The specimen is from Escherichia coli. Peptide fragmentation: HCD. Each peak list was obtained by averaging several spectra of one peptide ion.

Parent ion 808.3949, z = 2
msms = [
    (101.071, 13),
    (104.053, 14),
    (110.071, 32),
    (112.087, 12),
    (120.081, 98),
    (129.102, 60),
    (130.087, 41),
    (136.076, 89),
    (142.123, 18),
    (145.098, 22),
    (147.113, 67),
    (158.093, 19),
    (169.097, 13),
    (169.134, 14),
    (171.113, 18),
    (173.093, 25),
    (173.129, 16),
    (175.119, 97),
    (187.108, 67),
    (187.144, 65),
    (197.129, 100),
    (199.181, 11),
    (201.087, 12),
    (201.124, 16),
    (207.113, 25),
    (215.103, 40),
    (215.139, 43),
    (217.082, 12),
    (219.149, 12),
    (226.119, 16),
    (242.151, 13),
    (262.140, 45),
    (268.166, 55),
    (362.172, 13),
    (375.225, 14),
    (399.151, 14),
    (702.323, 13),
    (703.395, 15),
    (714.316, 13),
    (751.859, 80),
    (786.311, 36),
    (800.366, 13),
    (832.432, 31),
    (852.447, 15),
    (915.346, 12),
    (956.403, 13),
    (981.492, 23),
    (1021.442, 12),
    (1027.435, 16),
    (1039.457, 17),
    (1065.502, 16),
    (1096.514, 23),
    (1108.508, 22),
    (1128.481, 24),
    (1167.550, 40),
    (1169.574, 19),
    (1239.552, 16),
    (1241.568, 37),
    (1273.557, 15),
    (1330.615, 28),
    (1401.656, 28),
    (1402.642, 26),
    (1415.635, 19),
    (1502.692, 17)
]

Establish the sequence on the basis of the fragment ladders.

Neutral precursor mass: 1614.775 Da, from m/z 808.3949 at charge 2+.

Stepping through the y ions from the C-terminus, beginning from water plus a proton (19.018):
y1 147.113: +128.095 = K
y2 262.140: +115.027 = D
y3 375.225: +113.085 = L/I
y? 981.492: +606.267 = an unassigned stretch
y? 1096.514: +115.022 = D
y? 1167.550: +71.036 = A
y? 1330.615: +163.065 = Y
y? 1401.656: +71.041 = A
y? 1502.692: +101.036 = T
Delta mass, final y ion to intact peptide (MH+): 113.09 = L/I

Take a proton (1.007) as the start and read the b series from the N-terminus:
b2 215.139: +214.132 = maybe L/I + T; order not shown
b? 1241.568: +1026.429 = an unassigned stretch
Final b -> MH+ less water: 356.20 = an unassigned stretch

These singly charged ions give only part of the sequence: LTAYAD[gap 606.267]LDK. Any L could be I.

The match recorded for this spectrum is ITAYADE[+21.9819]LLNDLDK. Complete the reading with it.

E[+21.9819]LLND accounts for the 606.267 gap (calc. 606.263).
The whole peptide comes to 1614.775 Da, against 1614.775 measured.

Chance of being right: 99%
Peak identities: y1-H2O 129.102, y1-NH3 130.087, imm. Y 136.076, TA-CO internal 145.098, y1 147.113, TA internal 173.093, a2 187.144, b2-H2O 197.129, b2 215.139, y2 262.140, b3-H2O 268.166, y3 375.225, y13²⁺ 751.859, y8 981.492, y9 1096.514, y10 1167.550, b11 1241.568, y11 1330.615, y12 1401.656, y12 isotope 1402.642, y13 1502.692